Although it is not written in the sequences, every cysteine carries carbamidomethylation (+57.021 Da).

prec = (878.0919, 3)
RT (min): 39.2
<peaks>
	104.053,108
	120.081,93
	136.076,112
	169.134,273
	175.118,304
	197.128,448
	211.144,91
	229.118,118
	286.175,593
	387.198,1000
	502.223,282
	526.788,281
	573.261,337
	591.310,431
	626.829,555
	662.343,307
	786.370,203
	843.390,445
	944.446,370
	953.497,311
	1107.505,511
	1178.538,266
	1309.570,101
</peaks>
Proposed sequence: LGIDAAGAAGGVVEAAMAYTGNVADPDR
Match probability: 90%
Mods: none
Elemental formula: C111H178N32O40S
Theoretical neutral mass: 2631.2599 Da
Error: -2.3 ppm
Explained intensity: 59%
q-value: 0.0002
Residues whose order the peaks leave open: L1-V12, V13-A16, N22-V23, P26-D27
Peaks accounted for: 104.053 -> imm. M, 136.076 -> imm. Y, 175.118 -> y1, 229.118 -> int(ID), 387.198 -> y3, 502.223 -> y4, 573.261 -> y5, 786.370 -> y7, 843.390 -> y8, 944.446 -> y9, 953.497 -> b12, 1107.505 -> y10, 1178.538 -> y11, 1309.570 -> y12

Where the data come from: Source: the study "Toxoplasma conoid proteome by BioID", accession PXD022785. The sample was prepared from Toxoplasma gondii RH. Digestion of the proteins employed trypsin. Instrument: Q Exactive.